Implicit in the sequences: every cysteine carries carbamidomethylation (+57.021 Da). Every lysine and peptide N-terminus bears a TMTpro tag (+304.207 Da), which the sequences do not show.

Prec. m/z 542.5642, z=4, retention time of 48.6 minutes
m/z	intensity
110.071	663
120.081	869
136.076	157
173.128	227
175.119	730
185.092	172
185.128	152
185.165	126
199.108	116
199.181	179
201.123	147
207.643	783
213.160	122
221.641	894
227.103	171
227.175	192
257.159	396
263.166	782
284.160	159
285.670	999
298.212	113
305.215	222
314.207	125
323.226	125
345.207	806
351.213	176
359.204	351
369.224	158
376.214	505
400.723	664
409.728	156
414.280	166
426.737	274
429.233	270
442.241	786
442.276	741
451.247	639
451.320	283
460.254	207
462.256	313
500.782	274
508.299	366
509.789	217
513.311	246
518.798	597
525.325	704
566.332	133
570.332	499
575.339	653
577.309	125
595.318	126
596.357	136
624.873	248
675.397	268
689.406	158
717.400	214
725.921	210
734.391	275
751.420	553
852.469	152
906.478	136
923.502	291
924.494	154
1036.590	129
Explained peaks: 175.119 y1 +R, 525.325 y4 +PPR, 263.166 y4 2+, 751.420 y6 +PE, 376.214 y6 2+, 852.469 y7 +T, 426.737 y7 2+, 923.502 y8 +A, 462.256 y8 2+, 1036.590 y9 +L, 518.798 y9 2+, 575.339 y10 2+ +L, 624.873 y11 2+ +V, 675.397 y12 2+ +T, 725.921 y13 2+ +T, 442.276 b1 +H, 221.641 b1 2+, 513.311 b2 +A, 257.159 b2 2+, 570.332 b3 +G, 285.670 b3 2+, 717.400 b4 +F, 359.204 b4 2+, 409.728 b5 2+ +T, 460.254 b6 2+ +T, 509.789 b7 2+ +V, 566.332 b8 2+ +L, 508.299 y4-NH3, 734.391 y6-NH3, 906.478 y8-NH3, 400.723 b5-H2O 2+, 451.247 b6-H2O 2+, 500.782 b7-H2O 2+, 414.280 a1, 689.406 a4, 173.128 int TV-CO, 185.128 int LA, 185.165 int VL-CO, 199.108 int TP, 199.181 int LL-CO, 201.123 int TV, 213.160 int VL, 227.103 int PE, 227.175 int LL, 298.212 int LLA, 314.207 int TVL, 351.213 int PPR, 577.309 int PEPPR, 110.071 imm. H, 120.081 imm. F, 305.215 tag ion
Rank 1: HAGFTTVLLATPEPPRR, 0.99
PTMs: only the fixed ones; Molecular formula: C92[13C]7H160N26[15N]2O26; Bond coverage: 13 of 16

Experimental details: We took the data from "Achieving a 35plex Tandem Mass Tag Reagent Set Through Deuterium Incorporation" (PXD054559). The sample material stems from Homo sapiens. Experimental condition: material: cells. Peptides were produced with trypsin as the protease. MS/MS fragmentation: HCD.